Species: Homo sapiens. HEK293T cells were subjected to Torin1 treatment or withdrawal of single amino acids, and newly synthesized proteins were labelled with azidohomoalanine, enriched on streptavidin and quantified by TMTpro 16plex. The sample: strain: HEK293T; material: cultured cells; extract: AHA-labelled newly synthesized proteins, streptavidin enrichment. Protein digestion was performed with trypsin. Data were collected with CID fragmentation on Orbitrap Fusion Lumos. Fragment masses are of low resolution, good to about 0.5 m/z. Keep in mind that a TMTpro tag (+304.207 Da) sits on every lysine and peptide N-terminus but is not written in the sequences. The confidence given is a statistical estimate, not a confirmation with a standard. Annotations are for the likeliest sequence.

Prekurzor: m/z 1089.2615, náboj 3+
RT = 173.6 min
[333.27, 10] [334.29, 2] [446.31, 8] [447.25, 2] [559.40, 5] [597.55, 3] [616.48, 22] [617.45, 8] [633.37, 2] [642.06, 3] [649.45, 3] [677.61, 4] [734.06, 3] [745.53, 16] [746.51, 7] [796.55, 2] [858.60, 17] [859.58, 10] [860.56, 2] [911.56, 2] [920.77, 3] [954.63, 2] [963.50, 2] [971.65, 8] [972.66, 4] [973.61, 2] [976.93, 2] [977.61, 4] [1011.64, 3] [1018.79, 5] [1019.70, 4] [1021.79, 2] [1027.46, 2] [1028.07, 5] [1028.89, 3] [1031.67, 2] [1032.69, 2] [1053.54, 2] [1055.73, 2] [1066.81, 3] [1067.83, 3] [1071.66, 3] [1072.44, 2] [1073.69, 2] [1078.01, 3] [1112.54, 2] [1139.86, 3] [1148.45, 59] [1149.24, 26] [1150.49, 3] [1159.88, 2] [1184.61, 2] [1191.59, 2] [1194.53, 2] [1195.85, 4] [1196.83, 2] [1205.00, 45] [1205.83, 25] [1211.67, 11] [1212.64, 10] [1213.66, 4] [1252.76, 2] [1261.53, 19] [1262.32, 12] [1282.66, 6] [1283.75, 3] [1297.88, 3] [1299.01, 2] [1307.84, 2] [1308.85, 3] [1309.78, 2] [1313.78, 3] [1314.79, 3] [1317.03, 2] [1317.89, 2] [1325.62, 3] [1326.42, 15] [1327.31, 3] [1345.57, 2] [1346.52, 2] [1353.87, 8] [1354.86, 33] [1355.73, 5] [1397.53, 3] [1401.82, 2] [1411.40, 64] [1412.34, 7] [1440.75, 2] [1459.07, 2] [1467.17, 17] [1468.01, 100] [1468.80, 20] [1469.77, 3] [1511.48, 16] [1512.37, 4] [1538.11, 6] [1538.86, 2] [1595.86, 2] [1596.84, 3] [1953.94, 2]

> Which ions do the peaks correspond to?
y(3) at 333.27; y(4) at 446.31; y(5) at 559.40; y(6) at 616.48; y(7) at 745.53; y(8) at 858.60; y(9) at 971.65; y(12) at 1313.78; b(4) at 649.45; b(5) at 796.55; b(7) at 1011.64; b(9) at 1211.67; b(10) at 1282.66; b(11) at 1353.87; b(13) at 1595.86; b(15)++ at 920.77; b(19)++ at 1148.45; b(20)++ at 1205.00; b(21)++ at 1261.53; b(25)++ at 1467.17; y(9)-NH3 at 954.63; y(10)-H2O at 1066.81; b(24)-H2O++ at 1401.82; y(4) M+1 at 447.25; y(6) M+1 at 617.45; y(7) M+1 at 746.51; y(8) M+1 at 859.58; y(9) M+1 at 972.66; b(9) M+1 at 1212.64; b(10) M+1 at 1283.75; y(12) M+1 at 1314.79

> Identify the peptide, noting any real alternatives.
MAAAFNTTVAALEDELTQLILEGLISAR (secure, 99%)

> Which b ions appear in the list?
b4, b5, b7, b9, b10, b11, b13, b15, b19, b20, b21 and b25.

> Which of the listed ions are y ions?
y3, y4, y5, y6, y7, y8, y9 and y12.

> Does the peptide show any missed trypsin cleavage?
Missed cleavages: none.

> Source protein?
COP9 signalosome complex subunit 1 (GPS1, Q13098), residues 389 to 416.